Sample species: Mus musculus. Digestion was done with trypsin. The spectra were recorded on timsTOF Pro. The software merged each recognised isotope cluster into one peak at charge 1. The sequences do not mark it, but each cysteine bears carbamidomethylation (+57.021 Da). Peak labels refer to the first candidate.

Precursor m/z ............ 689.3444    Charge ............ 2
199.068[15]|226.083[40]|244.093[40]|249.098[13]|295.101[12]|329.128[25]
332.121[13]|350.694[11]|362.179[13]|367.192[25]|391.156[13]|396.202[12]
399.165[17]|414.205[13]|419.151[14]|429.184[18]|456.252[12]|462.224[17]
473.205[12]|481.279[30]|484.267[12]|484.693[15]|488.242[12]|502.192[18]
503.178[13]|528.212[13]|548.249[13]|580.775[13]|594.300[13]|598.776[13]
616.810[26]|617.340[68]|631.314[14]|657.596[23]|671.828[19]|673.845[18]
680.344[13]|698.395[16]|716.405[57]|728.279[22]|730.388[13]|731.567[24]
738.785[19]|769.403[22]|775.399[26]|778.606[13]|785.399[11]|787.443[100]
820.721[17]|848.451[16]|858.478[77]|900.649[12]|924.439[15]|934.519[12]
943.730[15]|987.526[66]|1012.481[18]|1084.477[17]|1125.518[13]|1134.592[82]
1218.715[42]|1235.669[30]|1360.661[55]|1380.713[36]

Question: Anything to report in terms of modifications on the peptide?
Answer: No, none.

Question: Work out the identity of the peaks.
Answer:
ion	m/z
y3	367.192
y5	617.340
y6	716.405
y7	787.443
y8	858.478
y9	987.526
y10	1134.592
b2	244.093
b3	391.156
b2-H2O	226.083
b4-H2O	502.192
b4-NH3	503.178
precursor-H2O 2+	680.344

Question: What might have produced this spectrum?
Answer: ENFEAAVHLYGK (0.99)